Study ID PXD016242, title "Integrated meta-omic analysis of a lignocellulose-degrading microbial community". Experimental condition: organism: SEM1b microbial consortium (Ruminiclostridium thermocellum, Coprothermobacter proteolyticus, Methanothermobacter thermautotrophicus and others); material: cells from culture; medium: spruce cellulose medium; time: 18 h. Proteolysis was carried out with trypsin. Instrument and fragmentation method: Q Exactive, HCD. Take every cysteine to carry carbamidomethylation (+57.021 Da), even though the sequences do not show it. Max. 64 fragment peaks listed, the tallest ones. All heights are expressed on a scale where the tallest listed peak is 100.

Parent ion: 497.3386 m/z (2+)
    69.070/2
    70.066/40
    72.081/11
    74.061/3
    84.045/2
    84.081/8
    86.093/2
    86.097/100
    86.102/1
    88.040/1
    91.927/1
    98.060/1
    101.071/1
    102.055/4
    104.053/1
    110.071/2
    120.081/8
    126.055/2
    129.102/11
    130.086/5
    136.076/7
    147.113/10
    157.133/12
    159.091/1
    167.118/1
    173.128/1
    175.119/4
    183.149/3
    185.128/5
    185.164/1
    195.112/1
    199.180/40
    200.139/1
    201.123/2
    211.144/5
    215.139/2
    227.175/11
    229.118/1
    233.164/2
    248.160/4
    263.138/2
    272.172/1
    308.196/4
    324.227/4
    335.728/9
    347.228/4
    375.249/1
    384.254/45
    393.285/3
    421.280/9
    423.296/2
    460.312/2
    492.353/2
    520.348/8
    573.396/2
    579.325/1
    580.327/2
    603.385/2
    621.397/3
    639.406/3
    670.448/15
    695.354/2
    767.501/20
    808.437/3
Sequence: ILPPLIVTK
Assignment confidence: 99%
Close rivals: nothing close
PTMs: none; Molecular formula: C49H88N10O11; Calculated mass: 992.6634 Da; Error: -0.8 ppm; Matched intensity: 83%; Protein: Acetylornithine aminotransferase (argD, L7VMG8); Position in protein: 373-381; Protein's organism: Thermoclostridium stercorarium
Fragment matches:
imm P 70.066
imm V 72.081
imm T 74.061
imm K-NH3 84.081
imm L/I 86.097
y1-H2O 129.102
y1-NH3 130.086
y1 147.113
internal PP-CO 167.118
internal VT-CO 173.128
internal LP-CO 183.149
internal PP 195.112
a2 199.180
internal VT 201.123
internal LP 211.144
b2 227.175
y2 248.160
internal LPP 308.196
b3 324.227
y6++ 335.728
y3 347.228
y7-H2O++ 375.249
y7++ 384.254
a4 393.285
b4 421.280
internal PLIV 423.296
y4 460.312
internal PPLIV 520.348
y5 573.396
internal PPLIVT 621.397
y6 670.448
y7 767.501